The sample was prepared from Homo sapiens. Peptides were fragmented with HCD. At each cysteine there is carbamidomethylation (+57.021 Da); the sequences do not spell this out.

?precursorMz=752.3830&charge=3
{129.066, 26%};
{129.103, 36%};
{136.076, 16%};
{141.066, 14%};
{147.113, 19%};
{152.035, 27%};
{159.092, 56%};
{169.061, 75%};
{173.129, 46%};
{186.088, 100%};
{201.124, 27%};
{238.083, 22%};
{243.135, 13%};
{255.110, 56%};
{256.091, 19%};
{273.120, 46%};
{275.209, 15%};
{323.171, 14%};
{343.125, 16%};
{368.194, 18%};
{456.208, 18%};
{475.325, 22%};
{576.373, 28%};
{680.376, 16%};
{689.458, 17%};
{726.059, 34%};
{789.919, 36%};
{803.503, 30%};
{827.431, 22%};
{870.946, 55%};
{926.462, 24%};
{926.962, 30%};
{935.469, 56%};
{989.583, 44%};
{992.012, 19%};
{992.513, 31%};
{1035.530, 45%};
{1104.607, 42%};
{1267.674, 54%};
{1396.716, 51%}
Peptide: GQSIESGSIEYDWNLTSLKK - firm, 99%
Intensity explained: 86%
Bond coverage: 15 of 19
Source protein: Calreticulin-3 (CALR3, Q96L12)
Protein's organism: Homo sapiens
Measured neutral mass: 2254.127 Da
Order not fixed by the main ion series: G1-Q2, G7-I9, S17-L18
Ion assignments:
y1: 147.113
y2: 275.209
y4: 475.325
y5: 576.373
y6: 689.458
y7: 803.503
y8: 989.583
y9: 1104.607
y10: 1267.674
y11: 1396.716
y14²⁺: 827.431
y15²⁺: 870.946
y16²⁺: 935.469
y17²⁺: 992.012
y18²⁺: 1035.530
b2: 186.088
b3: 273.120
y1-H2O: 129.103
y13-H2O²⁺: 789.919
y16-H2O²⁺: 926.462
y16-NH3²⁺: 926.962
b2-NH3: 169.061
b3-H2O: 255.110
b3-NH3: 256.091
b4-H2O: 368.194
internal SI-CO: 173.129
internal SI: 201.124
internal IE: 243.135
imm Y: 136.076
imm W: 159.092
y17²⁺ iso1: 992.513